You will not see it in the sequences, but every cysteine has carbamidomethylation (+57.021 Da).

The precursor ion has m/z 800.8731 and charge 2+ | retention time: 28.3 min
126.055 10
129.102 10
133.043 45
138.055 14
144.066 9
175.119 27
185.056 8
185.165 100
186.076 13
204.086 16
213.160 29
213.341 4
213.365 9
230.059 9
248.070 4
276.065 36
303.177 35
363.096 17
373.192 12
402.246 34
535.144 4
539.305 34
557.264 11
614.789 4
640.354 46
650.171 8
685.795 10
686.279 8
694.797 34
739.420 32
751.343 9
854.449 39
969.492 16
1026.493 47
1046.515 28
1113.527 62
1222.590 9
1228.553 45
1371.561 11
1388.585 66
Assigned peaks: y1 +R = 175.119 | y2 +Q = 303.177 | y3 +V = 402.246 | y4 +H = 539.305 | y5 +T = 640.354 | y6 +V = 739.420 | y7 +D = 854.449 | y9 +GD = 1026.493 | y10 +S = 1113.527 | y10(2+) = 557.264 | y11 +D = 1228.553 | y12 +C = 1388.585 | y12(2+) = 694.797 | y13(2+) +I = 751.343 | b2 +VI = 213.160 | b3 +C = 373.192 | y12-17 = 1371.561 | y12-18(2+) = 685.795 | y12-17(2+) = 686.279 | a2 = 185.165 | internal CD-28 = 248.070 | internal CD = 276.065 | internal CDS = 363.096 | Imm-C(cam) = 133.043
Potential peptides:
* VICDSGDDVTHVQR: 99%
Precursor error: +0.3 ppm | Bonds covered: 12 of 13 | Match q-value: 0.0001 | Precursor neutral mass: 1599.732 Da | Residues the ladder does not order: G6-D7

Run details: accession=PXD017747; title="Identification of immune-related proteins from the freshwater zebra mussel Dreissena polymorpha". The sample was sourced from Dreissena polymorpha. Protease for the digest: trypsin. Tandem mass spectra were obtained on Q Exactive HF.